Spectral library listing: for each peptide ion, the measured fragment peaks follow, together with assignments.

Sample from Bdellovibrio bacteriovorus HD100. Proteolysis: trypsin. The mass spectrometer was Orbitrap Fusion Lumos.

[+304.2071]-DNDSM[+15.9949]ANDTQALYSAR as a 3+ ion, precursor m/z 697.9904
167.055	414	?
221.084	585	?
224.885	93	?
225.043	999	?
226.815	896	?
226.831	703	?
230.170	100	?
239.095	974	?
295.103	714	?
299.061	861	?
313.113	170	?
331.255	95	?
333.187	132	y3
348.528	117	?
355.069	123	?
359.670	260	?
368.680	104	?
369.122	483	?
409.220	122	?
415.510	102	?
451.321	134	?
478.554	91	?
496.250	197	y4
521.292	109	?
534.284	138	b2
538.260	285	?
546.632	95	?
592.328	493	?
609.335	129	y5
628.506	91	?
649.308	316	b3
653.288	165	?
665.910	173	?
676.391	107	?
680.372	332	y6
718.332	345	b4-H2O
723.366	283	?
734.441	107	?
736.344	298	b4
745.377	130	?
754.338	392	?
851.429	121	?
883.374	147	b5
909.476	202	y8
1024.508	146	y9
1138.550	221	y10
1209.597	120	y11
1297.370	131	?
Reliability: near certain

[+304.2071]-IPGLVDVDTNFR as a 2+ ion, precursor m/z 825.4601
226.819	204	?
230.170	74	?
243.377	23	?
268.165	22	internal PGL
304.231	36	?
305.161	20	y2-NH3
305.214	288	tag ion
318.144	35	?
322.186	31	y2
388.289	23	?
388.965	19	?
390.303	483	a1
418.298	776	b1
436.257	22	?
451.320	59	?
464.248	23	?
469.796	35	?
482.261	55	internal PGLVD
518.326	36	?
537.277	416	y4
572.369	32	b3
573.308	41	?
582.843	26	?
583.348	29	?
588.871	19	?
618.366	58	?
630.346	17	?
652.306	42	y5
674.908	37	?
685.458	46	b4
686.389	33	?
696.356	26	?
745.359	32	?
751.372	211	y6
756.442	27	?
763.457	23	?
845.418	23	?
856.496	28	?
857.502	39	?
866.400	36	y7
899.553	38	b6
956.568	21	?
965.469	32	y8
966.473	39	y8+i
1048.225	22	?
1068.048	28	?
1079.571	21	?
1099.664	23	?
1135.562	24	y10
1136.569	42	?
1173.588	22	?
1181.600	26	?
1200.611	20	?
1215.612	49	y11-NH3
1216.599	39	?
1232.623	320	y11
1233.628	999	?
1421.767	43	?
1477.774	47	?
1489.785	222	?
1491.787	249	?
1494.797	217	?
1495.798	233	?
1667.865	19	?
Reliability: near certain